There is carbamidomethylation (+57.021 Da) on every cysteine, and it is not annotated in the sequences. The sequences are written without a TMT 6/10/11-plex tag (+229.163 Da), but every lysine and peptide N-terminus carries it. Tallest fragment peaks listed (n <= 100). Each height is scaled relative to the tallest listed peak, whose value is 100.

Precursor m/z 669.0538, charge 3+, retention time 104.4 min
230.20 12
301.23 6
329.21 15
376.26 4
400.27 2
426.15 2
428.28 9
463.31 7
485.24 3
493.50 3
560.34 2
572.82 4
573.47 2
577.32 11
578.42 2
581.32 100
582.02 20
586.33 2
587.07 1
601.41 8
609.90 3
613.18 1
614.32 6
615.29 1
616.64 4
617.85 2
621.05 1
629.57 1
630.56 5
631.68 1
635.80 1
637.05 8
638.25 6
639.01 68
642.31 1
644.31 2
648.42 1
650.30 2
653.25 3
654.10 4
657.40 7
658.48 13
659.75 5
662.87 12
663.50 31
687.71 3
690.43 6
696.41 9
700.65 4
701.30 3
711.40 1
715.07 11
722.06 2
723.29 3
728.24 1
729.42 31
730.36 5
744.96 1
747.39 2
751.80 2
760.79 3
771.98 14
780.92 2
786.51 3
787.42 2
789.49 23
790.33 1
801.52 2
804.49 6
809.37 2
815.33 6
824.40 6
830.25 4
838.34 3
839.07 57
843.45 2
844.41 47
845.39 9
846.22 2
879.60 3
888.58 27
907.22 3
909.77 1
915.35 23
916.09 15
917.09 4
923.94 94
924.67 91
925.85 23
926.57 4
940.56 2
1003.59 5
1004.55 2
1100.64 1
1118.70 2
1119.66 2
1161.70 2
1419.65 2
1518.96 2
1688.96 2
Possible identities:
- VVGEDDKNLNSK: 0.99
Modifications: only the fixed ones
Theoretical neutral mass: 2004.1460 Da
Intensity explained: 49%
Organism: Rattus norvegicus
Observed mass: 2004.140 Da
Specificity: one end was not made by the enzyme
Matched peaks: 301.23: a1; 329.21: b1; 376.26: y1; 428.28: b2; 463.31: y2; 485.24: b3; 560.34: y3-NH3; 577.32: y3; 578.42: y3 13C; 581.32: y6++; 586.33: a4; 601.41: b7++; 614.32: b4; 615.29: b4 13C; 639.01: y7++; 658.48: b8++; 690.43: y4; 696.41: y8++; 715.07: b9++; 729.42: b5; 730.36: b5 13C; 771.98: b10++; 786.51: y5-H2O; 789.49: y10++; 804.49: y5; 815.33: b11++; 839.07: y11++; 844.41: b6; 845.39: b6 13C; 1161.70: y6

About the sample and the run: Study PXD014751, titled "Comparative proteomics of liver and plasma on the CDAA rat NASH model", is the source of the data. The sample was taken from Rattus norvegicus. Conditions of this sample: strain: Han Wistar (RjHan:WI); time: 12 weeks on diet; diet: CDAA and CSAA animals mixed in one TMT plex. The digestion used trypsin. Instrument = Orbitrap Fusion Lumos; fragmentation = CID. The fragment scans are low resolution (about ±0.5 m/z).